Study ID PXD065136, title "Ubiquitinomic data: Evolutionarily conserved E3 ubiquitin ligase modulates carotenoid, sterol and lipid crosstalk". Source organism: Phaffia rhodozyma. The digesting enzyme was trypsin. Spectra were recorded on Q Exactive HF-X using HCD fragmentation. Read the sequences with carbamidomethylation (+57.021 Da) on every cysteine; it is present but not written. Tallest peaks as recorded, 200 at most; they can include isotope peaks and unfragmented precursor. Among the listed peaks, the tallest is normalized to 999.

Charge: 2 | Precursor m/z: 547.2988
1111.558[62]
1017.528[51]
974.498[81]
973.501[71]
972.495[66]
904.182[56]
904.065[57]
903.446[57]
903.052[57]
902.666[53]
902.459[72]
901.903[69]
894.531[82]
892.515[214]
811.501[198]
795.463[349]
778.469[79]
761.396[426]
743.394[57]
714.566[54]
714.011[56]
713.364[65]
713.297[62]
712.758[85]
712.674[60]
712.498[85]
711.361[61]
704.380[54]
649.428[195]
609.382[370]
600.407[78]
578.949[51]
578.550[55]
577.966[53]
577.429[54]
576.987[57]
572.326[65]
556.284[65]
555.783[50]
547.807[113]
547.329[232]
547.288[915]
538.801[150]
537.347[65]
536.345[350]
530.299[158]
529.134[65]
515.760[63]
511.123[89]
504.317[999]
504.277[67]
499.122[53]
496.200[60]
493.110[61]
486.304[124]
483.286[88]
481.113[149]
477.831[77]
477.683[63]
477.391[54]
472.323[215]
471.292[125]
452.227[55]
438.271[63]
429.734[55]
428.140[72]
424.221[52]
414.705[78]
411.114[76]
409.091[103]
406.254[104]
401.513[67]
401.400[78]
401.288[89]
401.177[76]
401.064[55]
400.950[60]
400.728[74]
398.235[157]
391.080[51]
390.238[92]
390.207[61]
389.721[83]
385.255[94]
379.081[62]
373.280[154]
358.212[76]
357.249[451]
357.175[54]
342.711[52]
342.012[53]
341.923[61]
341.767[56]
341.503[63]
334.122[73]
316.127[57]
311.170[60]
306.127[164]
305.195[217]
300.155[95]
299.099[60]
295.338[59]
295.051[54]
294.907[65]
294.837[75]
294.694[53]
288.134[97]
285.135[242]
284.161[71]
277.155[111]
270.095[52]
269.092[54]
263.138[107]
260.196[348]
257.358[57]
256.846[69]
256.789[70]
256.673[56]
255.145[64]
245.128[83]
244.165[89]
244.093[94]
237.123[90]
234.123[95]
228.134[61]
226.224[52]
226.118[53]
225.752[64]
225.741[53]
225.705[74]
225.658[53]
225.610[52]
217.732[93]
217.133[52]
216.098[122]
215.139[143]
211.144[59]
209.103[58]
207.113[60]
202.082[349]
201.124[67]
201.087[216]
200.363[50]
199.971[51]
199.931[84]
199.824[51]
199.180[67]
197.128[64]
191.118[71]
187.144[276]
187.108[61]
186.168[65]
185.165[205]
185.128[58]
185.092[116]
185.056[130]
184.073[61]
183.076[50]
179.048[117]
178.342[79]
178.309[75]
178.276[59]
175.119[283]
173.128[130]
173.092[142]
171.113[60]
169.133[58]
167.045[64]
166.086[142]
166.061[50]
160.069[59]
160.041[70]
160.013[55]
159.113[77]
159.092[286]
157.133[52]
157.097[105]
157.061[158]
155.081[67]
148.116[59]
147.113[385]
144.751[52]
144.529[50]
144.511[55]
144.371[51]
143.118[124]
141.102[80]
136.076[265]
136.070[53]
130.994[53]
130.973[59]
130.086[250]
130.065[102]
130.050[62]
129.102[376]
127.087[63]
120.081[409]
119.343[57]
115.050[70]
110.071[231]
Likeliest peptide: SNNEIYLLK, probability 99%
Modifications: none
Molecular formula: C49H80N12O16
Theoretical neutral mass: 1092.5815 Da
Backbone bonds with an ion: 7 of 8
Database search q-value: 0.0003
Precursor neutral mass: 1092.583 Da
Order not shown by the fragments: S1-N2
Peaks accounted for: y1 at 147.113, y1-H2O at 129.102, y4 at 536.345, b2 at 202.082, y2 at 260.196, imm Y at 136.076, y1-NH3 at 130.086, y7 at 892.515, y5 at 649.428, y3 at 373.280, b2-NH3 at 185.056, a3 at 288.134, y6 at 778.469, b4-NH3 at 428.140, y4 iso1 at 537.347, b2-H2O at 184.073, b3-NH3 at 299.099, y1 iso1 at 148.116, b3 at 316.127